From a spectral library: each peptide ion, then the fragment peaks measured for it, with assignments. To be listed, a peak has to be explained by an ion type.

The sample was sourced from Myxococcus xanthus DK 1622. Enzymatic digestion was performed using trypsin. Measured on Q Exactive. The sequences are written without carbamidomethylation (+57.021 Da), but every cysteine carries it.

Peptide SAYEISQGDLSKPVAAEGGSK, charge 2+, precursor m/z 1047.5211
147.113 25 y_1
159.076 35 b_2
216.098 26 internal SQ
216.134 39 y_2-H2O
234.145 77 y_2
235.108 23 internal AY
291.167 81 y_3
293.113 398 internal YE
304.131 30 b_3-H2O
322.140 366 b_3
348.187 318 y_4
364.149 26 internal AYE
388.146 36 internal SQGD
406.199 78 internal YEI
423.188 130 a_4
433.173 107 b_4-H2O
451.183 785 b_4
459.219 29 y_5-H2O
477.230 177 y_5
536.272 80 a_5
546.257 72 b_5-H2O
548.267 195 y_6
564.266 184 b_5
619.305 251 y_7
633.287 71 b_6-H2O
651.301 118 b_6
713.864 25 y_15-NH3++
722.376 23 y_15++
765.891 239 y_16++
779.360 27 b_7
797.419 27 y_9-H2O
813.437 24 y_17-H2O++
815.425 999 y_9
822.434 149 y_17++
886.956 72 y_18++
943.517 188 y_10
951.409 38 b_9
1030.553 265 y_11
1038.515 89 p-H2O++
1039.006 145 p-NH3++
1143.640 207 y_12
1258.672 96 y_13
1297.677 28 y_14-H2O
1315.689 508 y_14
1426.717 93 y_15-NH3
1443.757 128 y_15
1475.756 31 b_14
1512.765 25 y_16-H2O
1530.773 569 y_16
1643.879 142 y_17
Assignment confidence: secure

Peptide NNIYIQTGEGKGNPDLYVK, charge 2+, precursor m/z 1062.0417
147.113 130 y_1
201.098 41 a_2
212.066 112 b_2-NH3
213.087 48 internal PD
228.135 36 internal NI
229.093 988 b_2
246.181 156 y_2
249.160 67 internal IY-CO
277.156 105 internal IY
314.182 118 a_3
325.151 94 b_3-NH3
342.177 999 b_3
391.198 39 internal NIY
409.244 154 y_3
477.248 50 a_4
488.214 105 b_4-NH3
489.231 48 internal PDLY
505.240 347 b_4
522.329 154 y_4
601.298 68 b_5-NH3
618.326 84 b_5
734.411 213 y_6
744.873 45 y_14-NH3++
753.386 40 y_14++
809.924 55 y_15++
848.448 57 y_7
891.458 81 y_16++
905.471 185 y_8
1033.559 24 y_9
1053.540 93 p-NH3++
1090.593 136 y_10
1219.638 53 y_11
1276.652 216 y_12
1377.705 275 y_13
1389.668 73 b_13
1487.751 65 y_14-H2O
1488.729 180 y_14-NH3
1505.755 210 y_14
1601.773 44 b_15
1618.836 183 y_15
1781.911 203 y_16
Assignment confidence: secure

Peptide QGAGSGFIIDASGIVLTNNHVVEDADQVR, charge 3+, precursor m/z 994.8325
240.098 319 b_3-NH3
257.125 273 b_3
296.136 180 b_4-H2O
297.120 411 b_4-NH3
383.167 146 b_5-H2O
384.151 206 b_5-NH3
402.246 658 y_3
441.172 260 b_6-NH3
587.253 216 b_7-H2O
588.238 523 b_7-NH3
588.313 522 y_5
641.312 129 y_11++
700.341 217 b_8-H2O
701.325 288 b_8-NH3
703.337 296 y_6
718.353 145 b_8
748.857 138 y_13++
805.400 245 y_14++
832.376 393 y_7
854.930 143 y_15++
855.431 271 y_15++ M+1
931.451 999 y_8
939.984 199 y_17++
940.489 305 y_17++ M+1
983.504 473 y_18++
988.845 331 p-H2O+++
989.169 717 p-NH3+++
1019.025 322 y_19++
1019.523 490 y_19++ M+1
1030.522 478 y_9
1068.024 159 y_20-NH3++
1076.538 507 y_20++
1124.571 185 y_21-NH3++
1133.078 581 y_21++
1167.574 304 y_10
1189.626 325 y_22++
1256.632 136 b_14-H2O
1281.621 261 y_11
1395.667 263 y_12
1496.712 509 y_13
1609.790 360 y_14
1708.863 252 y_15
1709.852 303 y_15 M+1
Assignment confidence: secure